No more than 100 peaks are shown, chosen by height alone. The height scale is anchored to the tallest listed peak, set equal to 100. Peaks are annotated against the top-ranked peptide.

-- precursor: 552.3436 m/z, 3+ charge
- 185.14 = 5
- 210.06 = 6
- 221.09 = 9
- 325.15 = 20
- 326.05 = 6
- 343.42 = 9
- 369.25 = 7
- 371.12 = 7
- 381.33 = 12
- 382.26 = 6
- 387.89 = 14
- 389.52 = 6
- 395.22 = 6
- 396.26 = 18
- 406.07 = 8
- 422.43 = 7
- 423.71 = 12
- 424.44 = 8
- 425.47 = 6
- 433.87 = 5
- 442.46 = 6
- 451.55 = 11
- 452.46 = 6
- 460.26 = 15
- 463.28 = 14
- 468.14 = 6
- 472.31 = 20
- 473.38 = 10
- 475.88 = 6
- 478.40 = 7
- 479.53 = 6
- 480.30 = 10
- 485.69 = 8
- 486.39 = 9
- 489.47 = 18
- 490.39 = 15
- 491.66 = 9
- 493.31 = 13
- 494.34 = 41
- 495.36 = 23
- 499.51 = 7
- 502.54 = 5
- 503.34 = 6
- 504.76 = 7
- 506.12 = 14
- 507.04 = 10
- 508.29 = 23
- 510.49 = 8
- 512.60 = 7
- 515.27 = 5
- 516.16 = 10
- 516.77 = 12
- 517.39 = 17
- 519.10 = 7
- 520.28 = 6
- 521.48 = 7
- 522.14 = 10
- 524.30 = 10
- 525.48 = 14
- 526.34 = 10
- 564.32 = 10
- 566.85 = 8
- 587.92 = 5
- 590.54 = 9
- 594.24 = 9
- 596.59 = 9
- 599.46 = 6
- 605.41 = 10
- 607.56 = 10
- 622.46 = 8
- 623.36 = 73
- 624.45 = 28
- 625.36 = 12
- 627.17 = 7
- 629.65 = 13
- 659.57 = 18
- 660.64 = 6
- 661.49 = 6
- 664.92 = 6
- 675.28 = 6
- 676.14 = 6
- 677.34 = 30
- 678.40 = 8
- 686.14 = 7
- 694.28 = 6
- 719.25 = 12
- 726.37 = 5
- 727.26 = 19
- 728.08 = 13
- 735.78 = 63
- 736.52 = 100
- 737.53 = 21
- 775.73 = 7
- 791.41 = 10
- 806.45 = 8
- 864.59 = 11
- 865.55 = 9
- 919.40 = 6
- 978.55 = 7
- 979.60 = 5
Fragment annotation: y6 (736.52); y5 (623.36); y12++ (735.78); y4 (494.34); b6 (677.34); y5 isotope (624.45); y6 isotope (737.53); b7++ (396.26); b8++ (460.26); y3 (381.33); b9++ (516.77); y7 (864.59); b7 (791.41); b5 (564.32); y5-H2O (605.41); b6 isotope (678.40); y8 (978.55); b8 (919.40); b2 (185.14)
Proposed sequence: ALK(+8)DQINQLELLLK(+8), 0.99
Chemical formula: C62[13C]12H131N15[15N]4O22
Intensity explained: 39%
Backbone bonds with an ion: 8 of 13
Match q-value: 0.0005
Protein's organism: Homo sapiens

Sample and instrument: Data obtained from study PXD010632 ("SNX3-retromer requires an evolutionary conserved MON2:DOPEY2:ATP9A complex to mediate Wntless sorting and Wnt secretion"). The sample is from Homo sapiens. For digestion, trypsin was used. Measured on LTQ Orbitrap Velos (CID). The fragment scans are low resolution (about ±0.5 m/z).